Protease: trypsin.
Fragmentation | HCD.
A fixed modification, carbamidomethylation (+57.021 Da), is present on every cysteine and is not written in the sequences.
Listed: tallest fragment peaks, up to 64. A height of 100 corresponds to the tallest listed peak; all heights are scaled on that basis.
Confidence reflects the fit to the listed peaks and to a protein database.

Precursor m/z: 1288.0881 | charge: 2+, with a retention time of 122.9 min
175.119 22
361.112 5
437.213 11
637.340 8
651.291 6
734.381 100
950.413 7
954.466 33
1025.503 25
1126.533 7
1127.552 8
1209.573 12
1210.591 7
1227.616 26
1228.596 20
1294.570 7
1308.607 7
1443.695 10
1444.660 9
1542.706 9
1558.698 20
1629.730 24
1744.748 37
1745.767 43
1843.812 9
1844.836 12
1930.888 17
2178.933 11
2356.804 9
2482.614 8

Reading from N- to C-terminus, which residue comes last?
Arginine (R)

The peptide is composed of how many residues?
It has 24 residues.

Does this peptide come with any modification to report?
None.

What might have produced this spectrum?
1) VGLQSCSVDADTDTTAGYPSIFDR (99%)

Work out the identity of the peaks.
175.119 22 y(1)
361.112 5 ?
437.213 11 y(3)
637.340 8 y(5)
651.291 6 ?
734.381 100 y(6)
950.413 7 ?
954.466 33 y(8)
1025.503 25 y(9)
1126.533 7 y(10)
1127.552 8 ?
1209.573 12 y(11)-18
1210.591 7 y(11)-17
1227.616 26 y(11)
1228.596 20 ?
1294.570 7 ?
1308.607 7 ?
1443.695 10 y(13)
1444.660 9 ?
1542.706 9 ?
1558.698 20 y(14)
1629.730 24 y(15)
1744.748 37 y(16)
1745.767 43 ?
1843.812 9 y(17)
1844.836 12 ?
1930.888 17 y(18)
2178.933 11 ?
2356.804 9 ?
2482.614 8 ?

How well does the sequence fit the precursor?
The m/z should be 1288.0845 in theory, so the error is +2.8 ppm.

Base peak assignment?
m/z 734.381 is labelled y(6), which refers to the last 6 residues (PSIFDR), charge 1+.

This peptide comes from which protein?
Osmotically inducible protein C (yhfA, Q6ML55, Bdellovibrio bacteriovorus), residues 66 to 89.

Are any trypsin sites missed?
The peptide contains none.